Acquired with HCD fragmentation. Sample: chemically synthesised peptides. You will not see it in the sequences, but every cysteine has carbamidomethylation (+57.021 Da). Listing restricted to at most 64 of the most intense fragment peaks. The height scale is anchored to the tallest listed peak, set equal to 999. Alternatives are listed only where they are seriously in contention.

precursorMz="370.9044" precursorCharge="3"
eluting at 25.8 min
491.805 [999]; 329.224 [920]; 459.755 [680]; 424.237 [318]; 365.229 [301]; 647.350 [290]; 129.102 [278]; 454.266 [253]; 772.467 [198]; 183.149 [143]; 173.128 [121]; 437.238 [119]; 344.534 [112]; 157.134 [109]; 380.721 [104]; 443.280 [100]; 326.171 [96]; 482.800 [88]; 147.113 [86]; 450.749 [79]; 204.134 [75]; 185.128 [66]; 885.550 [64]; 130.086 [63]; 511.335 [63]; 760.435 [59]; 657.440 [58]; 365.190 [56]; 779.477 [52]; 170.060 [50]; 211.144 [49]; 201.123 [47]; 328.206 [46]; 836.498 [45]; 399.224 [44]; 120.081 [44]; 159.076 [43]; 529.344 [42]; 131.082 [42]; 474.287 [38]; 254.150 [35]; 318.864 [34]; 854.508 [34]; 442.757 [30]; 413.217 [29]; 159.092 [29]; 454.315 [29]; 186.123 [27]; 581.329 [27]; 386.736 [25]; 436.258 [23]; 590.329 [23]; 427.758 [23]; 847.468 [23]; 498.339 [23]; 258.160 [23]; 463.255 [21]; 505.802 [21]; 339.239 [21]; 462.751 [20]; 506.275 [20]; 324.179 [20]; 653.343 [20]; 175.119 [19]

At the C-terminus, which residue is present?
The residue is lysine (K).

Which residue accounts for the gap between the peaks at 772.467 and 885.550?
That is a gap of 113.083, so it matches leucine or isoleucine (L/I) (residue mass 113.084).

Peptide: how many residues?
10 residues.

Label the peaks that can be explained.
y1 +K 147.11 | y2 +G 204.13 | y6 657.44 | y6^2 329.22 | y7 +D 772.47 | y7^2 386.74 | y7^3 258.16 | y8 +I 885.55 | y8^2 443.28 | y9^2 +P 491.81 | y9^3 328.21 | b3 +KPI 339.24 | b4 +D 454.27 | b9^2 482.80 | y1-H2O 129.10 | y1-NH3 130.09 | y2-H2O 186.12 | b4-H2O 436.26 | b4-NH3 437.24 | b9-NH3^2 474.29 | precursor-NH3^3 365.23 | int AI-CO 157.13 | int PI-CO 183.15 | int AI 185.13 | int PI 211.14 | int PID 326.17 | int LRAI 454.32

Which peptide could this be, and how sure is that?
1) KPIDLRAIGK: 0.99